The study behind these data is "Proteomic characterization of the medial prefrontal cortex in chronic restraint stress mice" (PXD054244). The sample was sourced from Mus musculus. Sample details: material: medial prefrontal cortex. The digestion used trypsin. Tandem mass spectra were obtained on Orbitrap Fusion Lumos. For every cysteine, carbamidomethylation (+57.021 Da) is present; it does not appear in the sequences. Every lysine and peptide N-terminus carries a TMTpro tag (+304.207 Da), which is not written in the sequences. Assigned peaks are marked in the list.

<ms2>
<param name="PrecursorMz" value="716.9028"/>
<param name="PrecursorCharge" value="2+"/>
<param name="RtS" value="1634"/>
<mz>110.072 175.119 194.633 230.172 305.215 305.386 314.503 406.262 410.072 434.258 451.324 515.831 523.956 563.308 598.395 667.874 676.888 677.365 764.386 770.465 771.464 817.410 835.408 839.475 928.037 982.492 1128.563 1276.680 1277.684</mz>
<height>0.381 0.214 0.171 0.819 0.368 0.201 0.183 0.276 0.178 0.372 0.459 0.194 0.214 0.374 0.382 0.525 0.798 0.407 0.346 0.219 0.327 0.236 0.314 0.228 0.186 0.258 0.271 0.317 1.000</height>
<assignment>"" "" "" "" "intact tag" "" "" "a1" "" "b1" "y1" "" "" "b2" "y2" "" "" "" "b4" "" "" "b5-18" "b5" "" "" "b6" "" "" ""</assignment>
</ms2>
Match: EENSAFK (98%)
Modified residues: only the fixed ones
Molecular formula: C51[13C]14H103N11[15N]4O20
Precursor mass error: +3.9 ppm
Intensity explained: 33%
Cleavages seen: 5 of 6
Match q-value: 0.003
Protein: Potassium channel subfamily T member 2 (Kcnt2, D3Z649)
Taxon: Mus musculus
Observed mass: 1431.791 Da
Order not shown by the fragments: N3-S4